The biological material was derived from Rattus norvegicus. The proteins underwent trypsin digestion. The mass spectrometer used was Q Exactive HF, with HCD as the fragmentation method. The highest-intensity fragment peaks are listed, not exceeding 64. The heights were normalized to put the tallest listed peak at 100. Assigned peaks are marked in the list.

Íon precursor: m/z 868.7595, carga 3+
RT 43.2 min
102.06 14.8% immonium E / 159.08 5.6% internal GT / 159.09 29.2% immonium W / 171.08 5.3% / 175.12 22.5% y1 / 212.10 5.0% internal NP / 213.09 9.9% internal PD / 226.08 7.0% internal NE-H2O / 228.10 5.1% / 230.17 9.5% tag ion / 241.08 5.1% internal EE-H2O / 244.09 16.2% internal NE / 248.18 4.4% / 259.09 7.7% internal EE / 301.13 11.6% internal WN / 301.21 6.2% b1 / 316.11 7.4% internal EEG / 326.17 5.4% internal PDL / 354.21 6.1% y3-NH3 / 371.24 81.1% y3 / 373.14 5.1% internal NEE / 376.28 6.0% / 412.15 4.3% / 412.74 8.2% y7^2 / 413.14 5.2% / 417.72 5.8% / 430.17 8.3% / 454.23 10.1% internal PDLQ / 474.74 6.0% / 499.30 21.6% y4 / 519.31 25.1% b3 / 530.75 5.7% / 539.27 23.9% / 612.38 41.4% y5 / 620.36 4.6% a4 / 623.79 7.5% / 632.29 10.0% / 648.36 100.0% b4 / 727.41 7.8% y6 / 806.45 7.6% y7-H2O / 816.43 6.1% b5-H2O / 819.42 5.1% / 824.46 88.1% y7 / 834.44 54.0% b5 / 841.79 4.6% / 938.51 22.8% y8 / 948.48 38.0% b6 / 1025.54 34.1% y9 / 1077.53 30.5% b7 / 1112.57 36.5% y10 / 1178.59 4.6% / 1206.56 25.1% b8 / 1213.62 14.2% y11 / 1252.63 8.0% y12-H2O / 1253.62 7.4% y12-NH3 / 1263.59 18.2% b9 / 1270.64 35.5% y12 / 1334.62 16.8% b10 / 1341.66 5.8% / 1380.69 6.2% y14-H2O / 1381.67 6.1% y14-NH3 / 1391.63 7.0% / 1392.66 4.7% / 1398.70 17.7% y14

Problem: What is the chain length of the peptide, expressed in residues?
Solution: A total of 22 residues.

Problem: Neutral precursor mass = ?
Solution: 2603.257 Da, where the mass equals 3 times (m/z − 1.00728).

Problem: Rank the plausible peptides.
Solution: [TMT6plex]-AAFEWNEEGAGTSSNPDLQPVR - 99%

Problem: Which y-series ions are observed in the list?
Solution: y1, y3, y4, y5, y6, y7, y8, y9, y10, y11, y12 and y14.

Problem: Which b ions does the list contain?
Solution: b1, b3, b4, b5, b6, b7, b8, b9 and b10.